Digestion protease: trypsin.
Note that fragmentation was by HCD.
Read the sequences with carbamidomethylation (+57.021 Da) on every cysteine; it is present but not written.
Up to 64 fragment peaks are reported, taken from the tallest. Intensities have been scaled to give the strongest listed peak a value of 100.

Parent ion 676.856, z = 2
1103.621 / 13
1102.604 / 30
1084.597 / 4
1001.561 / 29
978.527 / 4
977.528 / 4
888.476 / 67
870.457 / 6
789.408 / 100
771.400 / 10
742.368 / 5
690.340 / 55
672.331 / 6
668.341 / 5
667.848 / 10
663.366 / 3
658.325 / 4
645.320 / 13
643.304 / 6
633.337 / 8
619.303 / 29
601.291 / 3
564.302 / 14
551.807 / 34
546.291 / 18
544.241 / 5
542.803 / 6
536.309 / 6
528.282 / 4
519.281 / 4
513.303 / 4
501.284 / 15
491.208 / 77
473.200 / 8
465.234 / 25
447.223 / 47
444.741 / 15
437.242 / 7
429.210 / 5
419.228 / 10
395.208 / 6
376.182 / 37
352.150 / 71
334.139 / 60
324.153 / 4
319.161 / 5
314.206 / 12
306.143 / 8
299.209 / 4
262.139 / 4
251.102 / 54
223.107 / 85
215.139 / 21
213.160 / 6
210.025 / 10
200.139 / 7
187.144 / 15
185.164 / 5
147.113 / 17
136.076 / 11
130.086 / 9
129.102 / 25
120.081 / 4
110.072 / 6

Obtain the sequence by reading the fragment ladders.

Neutral mass 1351.697 Da (precursor m/z 676.856, 2+).

y-ion series, C-terminus onward, starting at 19.018 (water plus a proton):
y1 147.113: +128.095 = K
y2 262.139: +115.026 = D
y3 319.161: +57.022 = G
y4 376.182: +57.021 = G
y5 491.208: +115.026 = D
y6 619.303: +128.095 = K
y7 690.340: +71.037 = A
y8 789.408: +99.068 = V
y9 888.476: +99.068 = V
y10 1001.561: +113.085 = L/I
y11 1102.604: +101.043 = T
Step from the last y ion to MH+: 250.10 = perhaps S + Y (order unknown)

b series read N-terminus first; origin at a proton (1.007):
b2 251.102: +250.095 = perhaps S + Y (order unknown)
b3 352.150: +101.048 = T
b4 465.234: +113.084 = L/I
b5 564.302: +99.068 = V
b6 663.366: +99.064 = V
b(n) 977.528: +314.162 = perhaps K + W (order unknown)

Sequence with mass gaps: [250.095]TLVVAKDGGDK. Mass does not tell L from I, so L stands for either.

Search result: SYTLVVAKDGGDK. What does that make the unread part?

SY weighs 250.095, for the gap of 250.095.
Total: 1351.698 Da calculated, 1351.697 Da from the precursor.

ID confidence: confident
What each peak is:
* 789.41 = y8
* 223.11 = a2
* 491.21 = y5
* 352.15 = b3
* 888.48 = y9
* 334.14 = b3-H2O
* 690.34 = y7
* 251.10 = b2
* 447.22 = b4-H2O
* 376.18 = y4
* 551.81 = y11++
* 1102.60 = y11
* 619.30 = y6
* 1001.56 = y10
* 129.10 = y1-H2O
* 465.23 = b4
* 215.14 = TL internal
* 546.29 = b11++
* 147.11 = y1
* 187.14 = TL-CO internal
* 501.28 = y10++
* 444.74 = y9++
* 564.30 = b5
* 314.21 = TLV internal
* 136.08 = imm. Y
* 667.85 = precursor-H2O++
* 771.40 = y8-H2O
* 130.09 = y1-NH3
* 473.20 = y5-H2O
* 633.34 = y12++
* 200.14 = AK internal
* 437.24 = a4
* 213.16 = LV internal
* 542.80 = y11-H2O++
* 395.21 = y8++
* 672.33 = y7-H2O
* 536.31 = a5
* 668.34 = precursor-NH3++
* 185.16 = LV-CO internal
* 319.16 = y3
* 978.53 = b9 13C
* 299.21 = VAK internal
* 977.53 = b9
* 262.14 = y2
* 324.15 = a3
* 1084.60 = y11-H2O
* 601.29 = y6-H2O
* 663.37 = b6